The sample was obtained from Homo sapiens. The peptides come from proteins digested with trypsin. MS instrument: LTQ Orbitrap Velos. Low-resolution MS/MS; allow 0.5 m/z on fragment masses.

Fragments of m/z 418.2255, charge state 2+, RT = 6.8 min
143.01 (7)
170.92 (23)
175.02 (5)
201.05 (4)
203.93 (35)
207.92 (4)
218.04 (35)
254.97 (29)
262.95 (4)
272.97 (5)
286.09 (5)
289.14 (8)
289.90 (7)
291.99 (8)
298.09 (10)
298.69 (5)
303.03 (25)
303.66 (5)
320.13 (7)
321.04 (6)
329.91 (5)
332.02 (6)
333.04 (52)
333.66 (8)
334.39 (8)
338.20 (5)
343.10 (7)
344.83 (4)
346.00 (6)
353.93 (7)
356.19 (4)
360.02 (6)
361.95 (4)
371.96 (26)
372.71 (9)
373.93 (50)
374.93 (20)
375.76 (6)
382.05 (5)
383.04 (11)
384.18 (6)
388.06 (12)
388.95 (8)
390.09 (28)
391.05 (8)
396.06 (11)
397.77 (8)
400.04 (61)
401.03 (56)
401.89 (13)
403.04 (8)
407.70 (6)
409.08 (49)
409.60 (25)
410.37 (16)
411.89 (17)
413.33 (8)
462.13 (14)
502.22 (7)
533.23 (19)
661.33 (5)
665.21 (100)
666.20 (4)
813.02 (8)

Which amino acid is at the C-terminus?
Arginine, symbol R.

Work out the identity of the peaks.
- 175.02: y1
- 303.03: y3
- 373.93: y4
- 502.22: y5
- 665.21: y6
- 333.04: y6^2
- 170.92: b2
- 462.13: b4
- 533.23: b5
- 661.33: b7
- 286.09: y3-NH3
- 143.01: a2
- 409.08: prec-H2O^2
- 666.20: y6 13C

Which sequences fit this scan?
{"AVYQAGAR": 0.99}

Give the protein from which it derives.
Apolipoprotein E (APOE, P02649), residues 178 to 185.

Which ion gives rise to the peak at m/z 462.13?
m/z 462.13 is assigned as b4, that is, the first 4 residues (AVYQ), charge 1+.

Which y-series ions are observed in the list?
y1, y3, y4, y5 and y6.